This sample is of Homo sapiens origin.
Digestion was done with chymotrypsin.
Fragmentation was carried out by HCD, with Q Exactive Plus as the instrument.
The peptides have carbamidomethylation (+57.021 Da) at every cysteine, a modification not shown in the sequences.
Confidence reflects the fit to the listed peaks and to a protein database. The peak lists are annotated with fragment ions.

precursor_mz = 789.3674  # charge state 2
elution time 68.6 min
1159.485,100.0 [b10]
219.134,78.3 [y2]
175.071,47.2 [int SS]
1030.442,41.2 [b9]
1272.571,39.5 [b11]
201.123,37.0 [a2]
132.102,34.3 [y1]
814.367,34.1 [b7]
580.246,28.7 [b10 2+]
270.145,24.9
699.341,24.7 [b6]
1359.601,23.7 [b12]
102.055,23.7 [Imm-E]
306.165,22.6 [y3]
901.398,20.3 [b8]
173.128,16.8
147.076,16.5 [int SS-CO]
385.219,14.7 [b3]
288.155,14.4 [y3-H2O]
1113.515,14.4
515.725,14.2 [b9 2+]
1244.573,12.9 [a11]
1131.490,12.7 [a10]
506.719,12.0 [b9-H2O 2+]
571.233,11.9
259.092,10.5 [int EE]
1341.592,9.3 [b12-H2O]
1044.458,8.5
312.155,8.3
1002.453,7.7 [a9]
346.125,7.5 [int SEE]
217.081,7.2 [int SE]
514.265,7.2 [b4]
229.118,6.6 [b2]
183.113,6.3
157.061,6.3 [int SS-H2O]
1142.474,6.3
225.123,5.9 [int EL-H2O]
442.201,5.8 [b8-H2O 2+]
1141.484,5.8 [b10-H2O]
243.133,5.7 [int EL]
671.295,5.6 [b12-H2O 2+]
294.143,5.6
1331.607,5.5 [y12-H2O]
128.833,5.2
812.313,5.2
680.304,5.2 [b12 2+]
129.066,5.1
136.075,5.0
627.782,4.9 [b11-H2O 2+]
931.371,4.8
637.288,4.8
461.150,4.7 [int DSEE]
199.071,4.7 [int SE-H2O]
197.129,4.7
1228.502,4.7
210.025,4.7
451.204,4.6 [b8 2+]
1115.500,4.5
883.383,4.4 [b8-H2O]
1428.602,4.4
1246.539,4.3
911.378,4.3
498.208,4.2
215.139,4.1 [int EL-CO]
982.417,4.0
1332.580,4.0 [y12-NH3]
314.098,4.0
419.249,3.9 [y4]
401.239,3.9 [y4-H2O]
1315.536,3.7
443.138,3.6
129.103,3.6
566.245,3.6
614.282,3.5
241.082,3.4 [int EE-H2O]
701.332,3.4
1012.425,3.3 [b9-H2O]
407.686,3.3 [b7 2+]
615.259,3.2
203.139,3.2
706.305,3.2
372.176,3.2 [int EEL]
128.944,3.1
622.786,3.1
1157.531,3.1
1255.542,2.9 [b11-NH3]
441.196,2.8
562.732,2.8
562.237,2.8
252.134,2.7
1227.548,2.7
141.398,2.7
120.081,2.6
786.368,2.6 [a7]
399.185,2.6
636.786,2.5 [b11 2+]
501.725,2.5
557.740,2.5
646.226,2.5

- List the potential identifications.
    DLREGQDSEELSSL (near certain)

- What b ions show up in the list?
  b2, b3, b4, b6, b7, b8, b9, b10, b11 and b12.

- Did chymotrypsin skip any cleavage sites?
  2, after L2 and L11.

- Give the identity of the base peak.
  m/z 1159.485 is assigned as b10, that is, the first 10 residues (DLREGQDSEE), charge 1+.

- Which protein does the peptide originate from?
  Hormone-sensitive lipase (LIPE, Q05469), residues 609 to 622.